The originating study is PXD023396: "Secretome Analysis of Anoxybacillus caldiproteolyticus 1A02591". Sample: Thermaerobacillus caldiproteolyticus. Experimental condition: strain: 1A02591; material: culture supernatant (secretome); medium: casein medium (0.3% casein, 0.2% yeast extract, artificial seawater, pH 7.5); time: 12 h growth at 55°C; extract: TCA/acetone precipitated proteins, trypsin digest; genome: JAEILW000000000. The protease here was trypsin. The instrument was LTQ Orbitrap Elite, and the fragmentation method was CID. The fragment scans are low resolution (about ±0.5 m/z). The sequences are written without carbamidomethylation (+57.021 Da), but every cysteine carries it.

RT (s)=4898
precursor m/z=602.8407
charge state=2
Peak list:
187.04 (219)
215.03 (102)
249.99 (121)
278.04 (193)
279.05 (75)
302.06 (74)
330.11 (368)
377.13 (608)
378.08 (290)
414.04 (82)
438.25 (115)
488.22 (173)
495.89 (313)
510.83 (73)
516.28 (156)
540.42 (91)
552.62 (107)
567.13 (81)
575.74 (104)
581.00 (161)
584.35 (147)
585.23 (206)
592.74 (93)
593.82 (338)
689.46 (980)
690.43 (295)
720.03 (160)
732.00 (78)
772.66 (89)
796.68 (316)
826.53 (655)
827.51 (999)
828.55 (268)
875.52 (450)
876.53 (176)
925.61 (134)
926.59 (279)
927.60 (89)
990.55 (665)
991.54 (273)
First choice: TLDWPAFVKK
ID confidence: 0.99
Modifications: none
Mass error: +1.4 ppm
Matched intensity: 46%
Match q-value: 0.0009
Taxon: Thermaerobacillus caldiproteolyticus
Neutral mass: 1203.667 Da
Assignments:
| m/z | ion |
|---|---|
| 689.46 | y6 |
| 990.55 | y8 |
| 875.52 | y7 |
| 330.11 | b3 |
| 593.82 | parent-H2O²⁺ |
| 495.89 | y8²⁺ |
| 690.43 | y6+i |
| 991.54 | y8+i |
| 187.04 | a2 |
| 876.53 | y7+i |
| 488.22 | a4 |
| 516.28 | b4 |
| 438.25 | y7²⁺ |
| 215.03 | b2 |
| 302.06 | a3 |